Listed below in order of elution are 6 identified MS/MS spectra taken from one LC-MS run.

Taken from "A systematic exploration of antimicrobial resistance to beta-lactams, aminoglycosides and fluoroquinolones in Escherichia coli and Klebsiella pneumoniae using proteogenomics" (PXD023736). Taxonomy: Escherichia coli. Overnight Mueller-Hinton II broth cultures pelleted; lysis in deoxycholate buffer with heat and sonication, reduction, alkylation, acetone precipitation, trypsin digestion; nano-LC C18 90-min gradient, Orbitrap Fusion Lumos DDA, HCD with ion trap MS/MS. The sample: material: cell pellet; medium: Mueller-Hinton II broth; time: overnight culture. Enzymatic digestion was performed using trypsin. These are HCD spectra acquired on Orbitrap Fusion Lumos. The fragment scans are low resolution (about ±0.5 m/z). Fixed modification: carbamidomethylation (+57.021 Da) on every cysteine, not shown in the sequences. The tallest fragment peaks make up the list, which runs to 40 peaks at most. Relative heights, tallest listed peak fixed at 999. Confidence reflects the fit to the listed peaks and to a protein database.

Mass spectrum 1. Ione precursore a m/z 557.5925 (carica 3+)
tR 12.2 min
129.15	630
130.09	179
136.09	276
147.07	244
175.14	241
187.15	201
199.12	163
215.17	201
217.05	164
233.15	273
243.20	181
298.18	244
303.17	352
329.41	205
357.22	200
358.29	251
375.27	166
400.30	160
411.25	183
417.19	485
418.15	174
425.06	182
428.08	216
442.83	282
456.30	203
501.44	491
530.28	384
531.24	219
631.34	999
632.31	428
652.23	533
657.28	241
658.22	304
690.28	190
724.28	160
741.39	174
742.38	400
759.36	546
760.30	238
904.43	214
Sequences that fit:
1) SKEM[+15.9949]CPYQTLNQR, probability 0.98
PTMs: oxidation on M4 | Protein match: Ribosome modulation factor (rmf, P0AFW3) | Residues: 25-37
Fragment ions: [(631.34, "y5"), (759.36, "y6"), (652.23, "b5"), (501.44, "y8-H2O 2+"), (417.19, "y3"), (632.31, "y5 M+1"), (530.28, "y4"), (303.17, "y2"), (136.09, "immonium Y"), (175.14, "y1"), (760.30, "y6 M+1"), (904.43, "y7-H2O"), (741.39, "y6-H2O"), (418.15, "y3 M+1"), (375.27, "b6 2+"), (199.12, "b2-NH3")]

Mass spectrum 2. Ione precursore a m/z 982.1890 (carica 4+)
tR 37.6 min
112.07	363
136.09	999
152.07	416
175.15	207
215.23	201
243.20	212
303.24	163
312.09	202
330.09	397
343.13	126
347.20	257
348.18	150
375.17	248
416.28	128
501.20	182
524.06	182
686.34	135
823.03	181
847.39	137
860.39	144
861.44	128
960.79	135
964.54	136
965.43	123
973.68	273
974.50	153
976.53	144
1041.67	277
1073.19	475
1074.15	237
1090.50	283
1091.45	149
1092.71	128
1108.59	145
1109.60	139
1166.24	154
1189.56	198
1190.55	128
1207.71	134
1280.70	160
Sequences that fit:
1) LEYDEPGSSGDANIM[+15.9949]DAPEM[+15.9949]QPHEGAAGTLEQHLQR, probability 0.90
PTMs: oxidation on M15 and oxidation on M20 | Protein match: Uncharacterized protein YhfK (yhfK, P45537) | Residues: 630-665
Fragment ions: [(136.09, "immonium Y"), (1073.19, "y19 2+"), (152.07, "y2 2+"), (1041.67, "y29 3+"), (243.20, "b2"), (175.15, "y1"), (215.23, "a2"), (303.24, "y2"), (1280.70, "y12"), (1166.24, "y21 2+"), (1108.59, "y20 2+"), (964.54, "y26 3+"), (416.28, "y3")]

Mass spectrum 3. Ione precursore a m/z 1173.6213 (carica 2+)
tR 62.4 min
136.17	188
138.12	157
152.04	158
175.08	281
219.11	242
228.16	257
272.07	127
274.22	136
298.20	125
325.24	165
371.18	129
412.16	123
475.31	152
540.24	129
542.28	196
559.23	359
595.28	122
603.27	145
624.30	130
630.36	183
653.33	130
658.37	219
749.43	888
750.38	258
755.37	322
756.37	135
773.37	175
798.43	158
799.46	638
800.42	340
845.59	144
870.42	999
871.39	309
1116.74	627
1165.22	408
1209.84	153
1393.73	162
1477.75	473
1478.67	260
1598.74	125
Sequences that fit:
1) DSSLRVPNGVSGTVIDVQVFTR, probability 0.90
PTMs: none | Protein match: DNA-directed RNA polymerase subunit beta (rpoB, P0A8V4) | Residues: 915-936
Fragment ions: [(749.43, "y6"), (799.46, "b16 2+"), (1477.75, "y14"), (559.23, "b5"), (755.37, "b7"), (175.08, "y1 or a2"), (1478.67, "y14 M+1"), (750.38, "y6 M+1"), (658.37, "b6"), (542.28, "b5-NH3"), (630.36, "a6"), (756.37, "b7 M+1"), (272.07, "b3-H2O")]

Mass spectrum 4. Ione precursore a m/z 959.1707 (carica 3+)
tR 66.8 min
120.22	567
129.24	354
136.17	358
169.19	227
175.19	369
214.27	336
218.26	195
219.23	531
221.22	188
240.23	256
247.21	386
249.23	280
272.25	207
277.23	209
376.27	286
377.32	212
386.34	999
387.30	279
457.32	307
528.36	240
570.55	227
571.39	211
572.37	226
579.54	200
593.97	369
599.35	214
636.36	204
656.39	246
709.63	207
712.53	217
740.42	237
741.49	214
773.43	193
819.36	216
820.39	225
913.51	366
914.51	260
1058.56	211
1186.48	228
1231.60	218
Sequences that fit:
1) VNVGDKVSTGSLIM[+15.9949]VFEVAGEAGAAAPAAK, probability 0.90
PTMs: oxidation on M14 | Protein match: Dihydrolipoyllysine-residue acetyltransferase component of pyruvate dehydrogenase complex (aceF, P06959) | Residues: 162-191
Fragment ions: [(386.34, "y4"), (120.22, "immonium F"), (913.51, "y11"), (214.27, "b2"), (457.32, "y5"), (387.30, "y4 M+1"), (914.51, "y11 M+1"), (656.39, "y8"), (528.36, "y6"), (712.53, "b7"), (599.35, "y7"), (709.63, "b14 2+"), (272.25, "y3-NH3"), (579.54, "b12 2+"), (218.26, "y2")]

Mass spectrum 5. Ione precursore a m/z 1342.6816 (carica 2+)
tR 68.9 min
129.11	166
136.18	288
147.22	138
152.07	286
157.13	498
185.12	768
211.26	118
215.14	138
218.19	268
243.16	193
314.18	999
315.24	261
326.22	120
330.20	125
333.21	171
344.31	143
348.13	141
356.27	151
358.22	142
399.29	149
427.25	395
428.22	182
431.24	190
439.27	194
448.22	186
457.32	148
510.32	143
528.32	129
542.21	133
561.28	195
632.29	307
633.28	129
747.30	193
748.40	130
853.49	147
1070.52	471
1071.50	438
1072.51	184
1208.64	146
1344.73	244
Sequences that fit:
1) AIELLGTM[+15.9949]QGGYNIHPLIDALDDAK, probability 0.90
PTMs: oxidation on M8 | Protein match: Aconitate hydratase B (acnB, P36683) | Residues: 86-110
Fragment ions: [(314.18, "b3"), (185.12, "b2"), (157.13, "a2"), (1070.52, "y10 or b11-NH3"), (427.25, "b4"), (632.29, "y6"), (136.18, "immonium Y"), (218.19, "y2"), (561.28, "y5"), (747.30, "y7"), (431.24, "y4-NH3"), (448.22, "y4"), (333.21, "y3"), (129.11, "y1-H2O"), (399.29, "a4"), (147.22, "y1"), (633.28, "y6 M+1")]

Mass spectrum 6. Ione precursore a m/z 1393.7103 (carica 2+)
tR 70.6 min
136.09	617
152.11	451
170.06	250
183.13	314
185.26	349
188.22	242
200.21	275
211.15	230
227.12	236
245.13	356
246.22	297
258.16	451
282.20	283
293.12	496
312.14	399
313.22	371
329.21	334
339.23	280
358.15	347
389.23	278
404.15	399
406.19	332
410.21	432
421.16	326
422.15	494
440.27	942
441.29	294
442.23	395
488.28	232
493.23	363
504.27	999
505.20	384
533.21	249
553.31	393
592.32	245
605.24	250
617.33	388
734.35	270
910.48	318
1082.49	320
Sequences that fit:
1) LAQEYEIPLAQTVAIGDGANDLPM[+15.9949]IK, probability 0.90
PTMs: oxidation on M24 | Protein match: Phosphoserine phosphatase (serB, P0AGB1) | Residues: 256-281
Fragment ions: [(504.27, "y4"), (136.09, "immonium Y"), (442.23, "b4"), (617.33, "y5"), (505.20, "y4 M+1"), (185.26, "b2"), (389.23, "y3-H2O"), (734.35, "b6"), (605.24, "b5")]